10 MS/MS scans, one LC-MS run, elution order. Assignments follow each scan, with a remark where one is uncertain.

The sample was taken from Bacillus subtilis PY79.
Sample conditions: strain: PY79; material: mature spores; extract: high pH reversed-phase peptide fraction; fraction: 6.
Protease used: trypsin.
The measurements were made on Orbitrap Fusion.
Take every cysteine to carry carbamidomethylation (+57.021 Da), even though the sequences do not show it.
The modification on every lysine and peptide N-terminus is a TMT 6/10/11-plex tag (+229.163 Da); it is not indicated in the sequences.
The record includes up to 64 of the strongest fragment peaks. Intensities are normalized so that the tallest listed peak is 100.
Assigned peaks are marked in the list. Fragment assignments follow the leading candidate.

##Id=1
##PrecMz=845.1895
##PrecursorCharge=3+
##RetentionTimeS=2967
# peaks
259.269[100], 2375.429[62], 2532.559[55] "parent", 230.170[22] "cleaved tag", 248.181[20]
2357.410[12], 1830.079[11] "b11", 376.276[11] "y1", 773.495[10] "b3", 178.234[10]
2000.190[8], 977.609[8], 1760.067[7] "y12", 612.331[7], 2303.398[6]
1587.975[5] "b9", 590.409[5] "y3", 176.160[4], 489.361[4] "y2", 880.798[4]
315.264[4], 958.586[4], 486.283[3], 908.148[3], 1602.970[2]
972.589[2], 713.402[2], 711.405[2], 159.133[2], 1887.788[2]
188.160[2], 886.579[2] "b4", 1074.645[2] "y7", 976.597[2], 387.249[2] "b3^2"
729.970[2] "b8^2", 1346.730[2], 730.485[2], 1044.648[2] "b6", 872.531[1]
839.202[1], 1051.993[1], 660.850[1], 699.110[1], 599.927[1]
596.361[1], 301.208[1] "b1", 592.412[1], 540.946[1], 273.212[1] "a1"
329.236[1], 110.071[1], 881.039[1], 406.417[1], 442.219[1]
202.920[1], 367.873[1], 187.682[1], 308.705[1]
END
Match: AKDLGTGKEQNITIK isolated at M+1 90%

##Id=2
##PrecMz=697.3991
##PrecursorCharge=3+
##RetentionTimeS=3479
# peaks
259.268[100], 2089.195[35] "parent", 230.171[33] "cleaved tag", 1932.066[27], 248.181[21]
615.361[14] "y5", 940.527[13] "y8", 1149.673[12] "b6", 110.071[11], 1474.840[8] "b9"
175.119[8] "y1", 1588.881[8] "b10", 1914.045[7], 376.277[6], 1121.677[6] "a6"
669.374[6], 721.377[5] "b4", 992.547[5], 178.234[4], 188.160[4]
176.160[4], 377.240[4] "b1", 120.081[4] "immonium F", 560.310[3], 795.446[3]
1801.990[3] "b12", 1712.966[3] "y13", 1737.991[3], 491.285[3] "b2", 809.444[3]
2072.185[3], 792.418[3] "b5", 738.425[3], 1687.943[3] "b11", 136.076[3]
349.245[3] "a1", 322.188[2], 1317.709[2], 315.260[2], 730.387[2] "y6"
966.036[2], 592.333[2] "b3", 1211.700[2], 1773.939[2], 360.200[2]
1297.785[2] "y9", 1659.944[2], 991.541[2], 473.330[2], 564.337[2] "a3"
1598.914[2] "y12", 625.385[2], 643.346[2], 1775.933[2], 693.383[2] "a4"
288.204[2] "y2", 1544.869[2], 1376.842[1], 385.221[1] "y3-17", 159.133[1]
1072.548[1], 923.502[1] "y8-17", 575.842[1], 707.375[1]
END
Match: FNTEAKPLDNVNIR isolated at M+1 99%

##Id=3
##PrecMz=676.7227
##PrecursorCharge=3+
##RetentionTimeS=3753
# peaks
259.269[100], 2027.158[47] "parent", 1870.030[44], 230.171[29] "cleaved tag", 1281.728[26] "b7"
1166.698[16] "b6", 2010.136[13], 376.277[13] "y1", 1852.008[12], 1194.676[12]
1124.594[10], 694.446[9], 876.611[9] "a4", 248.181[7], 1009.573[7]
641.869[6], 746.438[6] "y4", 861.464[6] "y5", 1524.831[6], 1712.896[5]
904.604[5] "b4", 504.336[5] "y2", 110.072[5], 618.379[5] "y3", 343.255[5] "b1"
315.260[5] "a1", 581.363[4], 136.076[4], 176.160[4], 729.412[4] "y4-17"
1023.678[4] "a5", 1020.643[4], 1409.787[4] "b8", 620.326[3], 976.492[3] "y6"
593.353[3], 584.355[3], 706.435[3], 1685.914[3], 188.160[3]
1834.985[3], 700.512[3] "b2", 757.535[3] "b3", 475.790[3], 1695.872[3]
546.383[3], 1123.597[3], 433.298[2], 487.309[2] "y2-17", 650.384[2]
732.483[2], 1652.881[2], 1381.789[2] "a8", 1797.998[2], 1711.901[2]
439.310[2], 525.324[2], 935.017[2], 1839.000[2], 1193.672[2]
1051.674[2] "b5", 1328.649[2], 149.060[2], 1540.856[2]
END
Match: LKGFFDDQNQK isolated at M+1 99%

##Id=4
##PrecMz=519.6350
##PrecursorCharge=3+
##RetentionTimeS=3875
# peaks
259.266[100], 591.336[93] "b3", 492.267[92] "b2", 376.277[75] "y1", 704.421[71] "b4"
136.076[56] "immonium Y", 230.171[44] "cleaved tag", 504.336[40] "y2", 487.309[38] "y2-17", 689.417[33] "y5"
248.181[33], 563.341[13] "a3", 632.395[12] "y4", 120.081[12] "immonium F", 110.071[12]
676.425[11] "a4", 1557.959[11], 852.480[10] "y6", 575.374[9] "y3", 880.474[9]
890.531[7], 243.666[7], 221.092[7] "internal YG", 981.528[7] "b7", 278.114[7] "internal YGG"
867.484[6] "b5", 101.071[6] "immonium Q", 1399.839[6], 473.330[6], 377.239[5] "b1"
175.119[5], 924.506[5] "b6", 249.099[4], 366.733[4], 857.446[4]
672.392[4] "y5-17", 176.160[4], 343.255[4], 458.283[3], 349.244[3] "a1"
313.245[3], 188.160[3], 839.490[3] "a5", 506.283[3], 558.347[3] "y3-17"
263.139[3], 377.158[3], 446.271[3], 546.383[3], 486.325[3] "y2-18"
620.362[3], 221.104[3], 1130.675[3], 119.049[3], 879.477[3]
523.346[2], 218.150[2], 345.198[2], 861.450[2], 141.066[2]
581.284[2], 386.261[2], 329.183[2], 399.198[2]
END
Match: FDVIYGGAQK isolated at M+1 99%

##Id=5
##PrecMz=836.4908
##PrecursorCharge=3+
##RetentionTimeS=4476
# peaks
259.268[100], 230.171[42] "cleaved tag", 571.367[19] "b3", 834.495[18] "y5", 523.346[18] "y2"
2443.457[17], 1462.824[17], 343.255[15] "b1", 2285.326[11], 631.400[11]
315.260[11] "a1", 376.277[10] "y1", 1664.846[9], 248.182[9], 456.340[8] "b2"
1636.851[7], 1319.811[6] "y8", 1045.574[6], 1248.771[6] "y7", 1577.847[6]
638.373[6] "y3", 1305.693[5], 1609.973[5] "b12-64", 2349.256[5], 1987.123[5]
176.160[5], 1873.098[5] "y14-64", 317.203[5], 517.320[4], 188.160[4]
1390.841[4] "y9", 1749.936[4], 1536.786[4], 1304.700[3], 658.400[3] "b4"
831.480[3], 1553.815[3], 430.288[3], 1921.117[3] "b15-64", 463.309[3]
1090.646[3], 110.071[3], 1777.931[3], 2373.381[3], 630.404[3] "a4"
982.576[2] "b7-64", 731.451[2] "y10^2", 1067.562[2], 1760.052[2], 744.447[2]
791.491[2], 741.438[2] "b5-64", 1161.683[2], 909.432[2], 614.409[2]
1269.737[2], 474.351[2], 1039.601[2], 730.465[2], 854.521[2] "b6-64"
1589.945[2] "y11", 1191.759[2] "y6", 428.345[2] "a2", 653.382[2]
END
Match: IIN[+0.9840]SM[+15.9949]LQAAAGKPVN[+0.9840]FK 99%

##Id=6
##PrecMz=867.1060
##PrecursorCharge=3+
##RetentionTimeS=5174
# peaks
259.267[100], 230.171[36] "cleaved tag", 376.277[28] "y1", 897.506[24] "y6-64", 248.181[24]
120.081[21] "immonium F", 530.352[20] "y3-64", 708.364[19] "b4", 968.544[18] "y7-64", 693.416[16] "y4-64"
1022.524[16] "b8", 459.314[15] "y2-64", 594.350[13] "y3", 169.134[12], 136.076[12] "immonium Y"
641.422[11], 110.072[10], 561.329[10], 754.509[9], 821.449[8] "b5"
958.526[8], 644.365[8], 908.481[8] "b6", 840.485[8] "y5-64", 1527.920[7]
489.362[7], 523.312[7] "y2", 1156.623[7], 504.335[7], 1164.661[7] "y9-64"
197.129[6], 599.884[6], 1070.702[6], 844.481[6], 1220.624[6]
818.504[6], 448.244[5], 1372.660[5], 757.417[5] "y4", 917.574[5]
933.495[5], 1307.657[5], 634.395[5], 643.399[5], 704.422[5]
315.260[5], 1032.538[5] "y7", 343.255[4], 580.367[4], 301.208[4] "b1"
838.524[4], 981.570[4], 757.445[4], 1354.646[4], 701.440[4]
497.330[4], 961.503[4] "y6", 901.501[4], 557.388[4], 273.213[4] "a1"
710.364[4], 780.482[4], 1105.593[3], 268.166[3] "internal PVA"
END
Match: AM[+31.9898]LMLSGGFDSPVAGFYAM[+15.9949]K 50%; or AMLM[+31.9898]LSGGFDSPVAGFYAM[+15.9949]K 40%

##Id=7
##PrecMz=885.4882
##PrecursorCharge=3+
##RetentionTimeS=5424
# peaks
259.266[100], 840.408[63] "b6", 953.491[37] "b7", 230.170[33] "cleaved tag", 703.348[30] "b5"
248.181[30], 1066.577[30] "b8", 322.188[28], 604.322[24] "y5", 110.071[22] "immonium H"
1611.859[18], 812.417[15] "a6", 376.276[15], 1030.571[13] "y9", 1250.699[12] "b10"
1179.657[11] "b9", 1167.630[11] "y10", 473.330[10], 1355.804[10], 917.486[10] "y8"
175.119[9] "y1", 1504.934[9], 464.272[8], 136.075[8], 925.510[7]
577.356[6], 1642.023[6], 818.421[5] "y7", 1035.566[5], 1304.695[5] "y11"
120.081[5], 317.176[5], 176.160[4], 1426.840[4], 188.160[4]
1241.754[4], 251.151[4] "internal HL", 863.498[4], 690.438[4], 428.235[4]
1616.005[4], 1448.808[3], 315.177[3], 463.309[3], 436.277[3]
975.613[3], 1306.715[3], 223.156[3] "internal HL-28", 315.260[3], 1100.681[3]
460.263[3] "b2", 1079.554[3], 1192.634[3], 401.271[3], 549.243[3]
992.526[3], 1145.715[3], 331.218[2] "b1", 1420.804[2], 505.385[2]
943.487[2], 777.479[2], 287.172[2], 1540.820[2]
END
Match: TEAGDHLLIAVHHLVVDGVSWR isolated at M+1 99%

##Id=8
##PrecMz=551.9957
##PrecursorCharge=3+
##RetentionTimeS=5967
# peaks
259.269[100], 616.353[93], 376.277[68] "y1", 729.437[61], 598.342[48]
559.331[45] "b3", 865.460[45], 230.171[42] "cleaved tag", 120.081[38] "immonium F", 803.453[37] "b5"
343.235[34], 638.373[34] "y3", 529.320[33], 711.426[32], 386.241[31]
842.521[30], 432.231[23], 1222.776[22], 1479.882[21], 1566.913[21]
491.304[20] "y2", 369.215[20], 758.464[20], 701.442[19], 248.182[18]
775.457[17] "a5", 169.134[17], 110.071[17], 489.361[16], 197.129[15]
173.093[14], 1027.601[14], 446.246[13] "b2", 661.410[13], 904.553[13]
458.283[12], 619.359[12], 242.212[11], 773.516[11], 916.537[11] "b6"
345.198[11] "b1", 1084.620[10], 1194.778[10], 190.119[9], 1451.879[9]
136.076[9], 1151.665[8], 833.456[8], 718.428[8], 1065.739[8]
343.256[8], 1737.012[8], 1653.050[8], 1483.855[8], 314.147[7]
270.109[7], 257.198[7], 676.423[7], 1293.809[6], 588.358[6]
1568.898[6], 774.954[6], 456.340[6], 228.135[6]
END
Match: DTIPFLVFDK isolated at M+1 99%

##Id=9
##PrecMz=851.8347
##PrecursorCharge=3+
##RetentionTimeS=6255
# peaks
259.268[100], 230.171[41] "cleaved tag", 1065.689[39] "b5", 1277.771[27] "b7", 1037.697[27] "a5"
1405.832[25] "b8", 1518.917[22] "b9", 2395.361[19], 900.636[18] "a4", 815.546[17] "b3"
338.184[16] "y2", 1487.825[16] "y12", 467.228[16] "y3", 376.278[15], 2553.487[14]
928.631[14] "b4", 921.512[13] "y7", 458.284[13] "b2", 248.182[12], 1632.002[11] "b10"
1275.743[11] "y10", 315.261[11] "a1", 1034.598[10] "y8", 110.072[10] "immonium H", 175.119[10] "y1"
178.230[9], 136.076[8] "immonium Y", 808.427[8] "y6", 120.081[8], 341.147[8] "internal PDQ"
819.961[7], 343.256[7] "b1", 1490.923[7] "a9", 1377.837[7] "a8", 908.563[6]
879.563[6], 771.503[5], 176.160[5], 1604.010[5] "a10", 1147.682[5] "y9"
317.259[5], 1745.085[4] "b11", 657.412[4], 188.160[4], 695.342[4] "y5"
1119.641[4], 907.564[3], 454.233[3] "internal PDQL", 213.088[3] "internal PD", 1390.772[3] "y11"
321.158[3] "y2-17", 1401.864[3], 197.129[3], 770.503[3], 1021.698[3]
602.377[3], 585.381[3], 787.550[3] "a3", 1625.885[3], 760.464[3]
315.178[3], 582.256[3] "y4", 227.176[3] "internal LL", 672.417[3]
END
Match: IDKIHPDQLLLLIDEYR isolated at M+1 99%

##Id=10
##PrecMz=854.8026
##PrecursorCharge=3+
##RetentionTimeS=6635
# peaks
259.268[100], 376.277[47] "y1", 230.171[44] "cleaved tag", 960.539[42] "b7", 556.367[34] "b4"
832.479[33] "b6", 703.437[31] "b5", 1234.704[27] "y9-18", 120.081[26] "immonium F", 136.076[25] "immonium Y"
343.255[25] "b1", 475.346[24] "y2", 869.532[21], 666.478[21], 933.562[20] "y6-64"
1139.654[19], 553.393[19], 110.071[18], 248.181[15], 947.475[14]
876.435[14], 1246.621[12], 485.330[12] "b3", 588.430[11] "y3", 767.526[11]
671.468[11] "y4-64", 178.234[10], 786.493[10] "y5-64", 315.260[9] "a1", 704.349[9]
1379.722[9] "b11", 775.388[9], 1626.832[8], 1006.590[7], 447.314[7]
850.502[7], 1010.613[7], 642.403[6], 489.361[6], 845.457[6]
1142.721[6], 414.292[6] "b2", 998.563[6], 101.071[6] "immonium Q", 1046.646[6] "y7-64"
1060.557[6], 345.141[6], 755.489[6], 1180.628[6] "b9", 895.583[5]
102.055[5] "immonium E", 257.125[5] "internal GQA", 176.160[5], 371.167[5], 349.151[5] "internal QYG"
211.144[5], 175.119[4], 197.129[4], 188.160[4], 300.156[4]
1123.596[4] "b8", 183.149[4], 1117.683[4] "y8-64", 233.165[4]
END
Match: IAAAFEQYGQAAIFDM[+15.9949]IVK isolated at M+2 99%